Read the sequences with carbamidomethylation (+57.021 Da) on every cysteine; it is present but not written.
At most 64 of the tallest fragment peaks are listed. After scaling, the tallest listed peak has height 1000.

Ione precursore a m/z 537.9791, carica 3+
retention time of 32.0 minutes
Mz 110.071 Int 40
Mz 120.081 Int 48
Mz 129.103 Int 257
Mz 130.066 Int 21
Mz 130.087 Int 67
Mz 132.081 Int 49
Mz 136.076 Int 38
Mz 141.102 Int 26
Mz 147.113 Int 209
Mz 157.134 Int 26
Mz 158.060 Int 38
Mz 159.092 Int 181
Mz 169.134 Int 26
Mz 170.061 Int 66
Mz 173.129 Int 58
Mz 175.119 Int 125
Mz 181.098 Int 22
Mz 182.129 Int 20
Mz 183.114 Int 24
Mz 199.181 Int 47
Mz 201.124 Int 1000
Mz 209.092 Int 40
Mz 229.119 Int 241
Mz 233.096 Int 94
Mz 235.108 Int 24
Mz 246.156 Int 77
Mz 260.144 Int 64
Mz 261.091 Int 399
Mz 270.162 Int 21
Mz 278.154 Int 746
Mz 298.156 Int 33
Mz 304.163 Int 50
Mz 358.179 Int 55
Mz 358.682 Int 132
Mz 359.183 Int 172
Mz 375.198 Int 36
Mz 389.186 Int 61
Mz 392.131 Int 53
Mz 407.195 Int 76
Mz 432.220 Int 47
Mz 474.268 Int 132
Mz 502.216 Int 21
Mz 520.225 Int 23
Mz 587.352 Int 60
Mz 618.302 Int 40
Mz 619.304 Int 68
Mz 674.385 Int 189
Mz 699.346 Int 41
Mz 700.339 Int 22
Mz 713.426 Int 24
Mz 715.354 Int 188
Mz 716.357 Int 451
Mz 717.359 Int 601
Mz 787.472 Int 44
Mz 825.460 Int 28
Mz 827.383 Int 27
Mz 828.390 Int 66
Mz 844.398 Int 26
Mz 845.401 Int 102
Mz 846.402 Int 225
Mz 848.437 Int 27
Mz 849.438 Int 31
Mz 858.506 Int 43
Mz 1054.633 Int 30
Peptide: WKDKPVALSIVQ[+0.9840]AR (strong)
PTMs: deamidation on Q12
Formula: C74H122N20O20
Calculated monoisotopic mass: 1610.9144 Da
Precursor error: +0.6 ppm
Cleavages seen: 10 of 13
Precursor neutral mass: 1610.915 Da
Peak assignments:
ion	m/z
Imm-W	159.09
y1	175.12
y2	246.16
b2-NH3	298.16
y3	375.20
y4	474.27
y5	587.35
y6	674.39
y13(2+)	713.43
y7	787.47
b7	825.46
y8	858.51
y10	1054.63

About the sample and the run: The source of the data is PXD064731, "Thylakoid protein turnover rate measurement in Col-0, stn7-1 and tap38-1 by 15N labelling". Taxon: Arabidopsis thaliana. Sample details: strain: Col-0; genotype: wild type; treatment: 15N metabolic labelling. For digestion, trypsin was used. Spectra from Orbitrap Exploris 240, fragmentation method HCD.